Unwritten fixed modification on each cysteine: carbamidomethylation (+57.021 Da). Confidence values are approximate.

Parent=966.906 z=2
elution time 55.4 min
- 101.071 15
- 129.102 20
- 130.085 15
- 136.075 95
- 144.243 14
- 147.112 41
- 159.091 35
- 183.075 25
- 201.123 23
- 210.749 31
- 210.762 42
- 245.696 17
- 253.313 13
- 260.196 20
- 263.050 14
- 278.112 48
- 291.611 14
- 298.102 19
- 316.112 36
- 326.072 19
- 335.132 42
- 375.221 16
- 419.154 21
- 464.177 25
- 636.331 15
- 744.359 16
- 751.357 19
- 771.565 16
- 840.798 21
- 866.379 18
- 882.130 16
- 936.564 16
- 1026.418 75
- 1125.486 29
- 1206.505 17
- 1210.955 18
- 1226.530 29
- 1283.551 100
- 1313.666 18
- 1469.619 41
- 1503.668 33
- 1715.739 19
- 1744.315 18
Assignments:
ion	m/z
y1 +K	147.112
y2 +I	260.196
y3 +D	375.221
y5 +NF	636.331
y6 +D	751.357
y7 +D	866.379
y8 +C	1026.418
y9 +V	1125.486
y10 +T	1226.530
y11 +G	1283.551
y12 +W	1469.619
b2 +YN	278.112
b3 +G	335.132
b4 +E	464.177
y1-H2O	129.102
y1-NH3	130.085
int TV	201.123
Imm-Y	136.075
Imm-W	159.091
Possible identities:
* YNGEWGTVCDDNFDIK, probability 99%
Elemental formula: C84H117N21O30S | Calculated monoisotopic mass: 1931.7996 Da | Share of listed intensity explained: 59% | Backbone bonds with an ion: 13 of 15 | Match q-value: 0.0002 | Protein: Deleted in malignant brain tumors 1 protein-like (LOC116299620, A0A6P8IDD0) | Measured neutral mass: 1931.797 Da | Residues the ladder does not order: Y1-N2, N12-F13

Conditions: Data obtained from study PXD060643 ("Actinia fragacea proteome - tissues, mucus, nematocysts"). The sample was sourced from Actinia fragacea. Experimental condition: extract: SDT buffer protein extract, trypsin digest. The digest was prepared with trypsin. MS/MS acquired on Q Exactive HF.